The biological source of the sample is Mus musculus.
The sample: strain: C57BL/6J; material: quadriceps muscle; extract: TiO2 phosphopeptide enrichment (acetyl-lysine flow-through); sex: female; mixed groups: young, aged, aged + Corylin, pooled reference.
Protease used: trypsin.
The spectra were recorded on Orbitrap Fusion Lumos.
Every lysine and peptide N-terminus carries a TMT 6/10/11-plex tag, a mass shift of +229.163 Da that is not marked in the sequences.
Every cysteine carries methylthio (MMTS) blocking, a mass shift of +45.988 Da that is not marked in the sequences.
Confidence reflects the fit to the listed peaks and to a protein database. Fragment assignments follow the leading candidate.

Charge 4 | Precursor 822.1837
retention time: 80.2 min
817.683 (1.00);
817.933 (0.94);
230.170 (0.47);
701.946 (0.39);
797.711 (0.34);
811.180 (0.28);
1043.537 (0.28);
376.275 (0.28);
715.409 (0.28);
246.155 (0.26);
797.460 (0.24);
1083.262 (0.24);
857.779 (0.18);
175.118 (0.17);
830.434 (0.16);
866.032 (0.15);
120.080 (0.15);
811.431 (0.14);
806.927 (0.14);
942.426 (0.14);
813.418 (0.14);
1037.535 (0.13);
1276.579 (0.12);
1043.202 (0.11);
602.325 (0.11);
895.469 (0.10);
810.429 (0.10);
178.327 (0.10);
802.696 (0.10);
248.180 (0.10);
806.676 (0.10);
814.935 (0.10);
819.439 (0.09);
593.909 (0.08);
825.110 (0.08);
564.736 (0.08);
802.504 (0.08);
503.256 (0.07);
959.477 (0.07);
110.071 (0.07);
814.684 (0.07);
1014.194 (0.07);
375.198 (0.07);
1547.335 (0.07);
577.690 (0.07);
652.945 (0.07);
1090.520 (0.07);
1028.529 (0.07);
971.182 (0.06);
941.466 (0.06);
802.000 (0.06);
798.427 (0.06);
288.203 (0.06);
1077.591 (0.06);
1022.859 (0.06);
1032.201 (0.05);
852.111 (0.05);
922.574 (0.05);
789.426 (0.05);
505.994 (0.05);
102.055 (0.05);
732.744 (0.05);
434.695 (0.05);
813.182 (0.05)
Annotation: 175.118 -> y1 +R | 246.155 -> y2 +A | 375.198 -> y3 +E | 503.256 -> y4 +Q | 602.325 -> y5 +V | 715.409 -> y6 +I | 830.434 -> y7 +D | 959.477 -> y8 +E | 1090.520 -> y9 +M | 942.426 -> y16(2+) | 593.909 -> b4(2+) | 701.946 -> b6(2+) +TD | 505.994 -> b7(3+) +I | 802.000 -> b8(2+) +S | 866.032 -> b9(2+) +Q | 577.690 -> b9(3+) | 922.574 -> b10(2+) +I | 732.744 -> b13(3+) +QGE(ca) | 819.439 -> b15(3+) +ME | 857.779 -> b16(3+) +D | 895.469 -> b17(3+) +I | 971.182 -> b19(3+) +VQ | 1014.194 -> b20(3+) +E | 941.466 -> y8-H2O | 817.683 -> p-H2O(4+) | 817.933 -> p-NH3(4+) | 102.055 -> imm. E | 230.170 -> whole tag | 802.504 -> b8(2+)+i
ID: KKLETDISQIQGEMEDIVQEAR with a calcium ion in place of two protons (+37.947 Da) (unlocalised)
Certainty: 0.90
Alternative assignments: -
Precursor neutral mass: 3284.706 Da